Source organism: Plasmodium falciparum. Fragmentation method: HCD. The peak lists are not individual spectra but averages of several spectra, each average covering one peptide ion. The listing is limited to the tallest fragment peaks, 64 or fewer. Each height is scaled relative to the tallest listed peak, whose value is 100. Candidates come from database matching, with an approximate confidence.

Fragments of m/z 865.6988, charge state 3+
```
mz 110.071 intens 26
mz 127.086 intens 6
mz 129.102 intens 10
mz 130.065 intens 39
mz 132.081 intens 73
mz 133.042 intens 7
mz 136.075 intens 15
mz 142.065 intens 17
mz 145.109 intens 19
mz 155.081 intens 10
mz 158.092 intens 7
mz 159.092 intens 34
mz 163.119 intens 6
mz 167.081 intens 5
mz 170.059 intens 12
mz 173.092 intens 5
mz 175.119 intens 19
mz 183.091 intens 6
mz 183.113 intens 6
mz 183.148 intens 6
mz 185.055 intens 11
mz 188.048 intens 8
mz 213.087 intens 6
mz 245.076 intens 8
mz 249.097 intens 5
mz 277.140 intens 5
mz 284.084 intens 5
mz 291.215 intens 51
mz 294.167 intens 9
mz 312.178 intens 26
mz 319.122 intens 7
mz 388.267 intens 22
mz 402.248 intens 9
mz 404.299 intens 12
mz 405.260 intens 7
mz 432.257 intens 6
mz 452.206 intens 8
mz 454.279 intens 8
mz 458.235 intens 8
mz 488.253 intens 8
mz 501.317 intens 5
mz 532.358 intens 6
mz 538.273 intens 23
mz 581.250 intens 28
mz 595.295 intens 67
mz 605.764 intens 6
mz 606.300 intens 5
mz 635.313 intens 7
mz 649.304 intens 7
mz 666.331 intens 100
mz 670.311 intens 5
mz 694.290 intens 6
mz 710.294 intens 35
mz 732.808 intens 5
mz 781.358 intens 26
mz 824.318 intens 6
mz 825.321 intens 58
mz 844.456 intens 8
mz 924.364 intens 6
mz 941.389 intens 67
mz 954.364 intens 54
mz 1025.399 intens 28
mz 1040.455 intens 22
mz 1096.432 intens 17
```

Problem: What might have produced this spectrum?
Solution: [iTRAQ4plex]-FC[Carbamidomethyl]EEDEAALC[Carbamidomethyl]WVC[Carbamidomethyl]DAGPEHR
Match probability: 99%

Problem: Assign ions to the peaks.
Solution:
- immonium H, 110.07
- internal GP-CO, 127.09
- immonium C(cam), 133.04
- whole tag, 145.11
- internal GP, 155.08
- y1-NH3, 158.09
- immonium W, 159.09
- y1, 175.12
- internal ED, 245.08
- y2-H2O, 294.17
- y2, 312.18
- b2, 452.21
- y4, 538.27
- b3, 581.25
- y5, 595.30
- y6-NH3, 649.30
- y6, 666.33
- b4, 710.29
- y7, 781.36
- b5, 825.32
- y8-NH3, 924.36
- y8, 941.39
- b6, 954.36
- b7, 1025.40
- y9, 1040.46
- b8, 1096.43

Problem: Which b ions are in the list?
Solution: b2, b3, b4, b5, b6, b7 and b8.

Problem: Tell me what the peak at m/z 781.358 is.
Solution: It is y7 at m/z 781.358: the last 7 residues (DAGPEHR), charge 1+.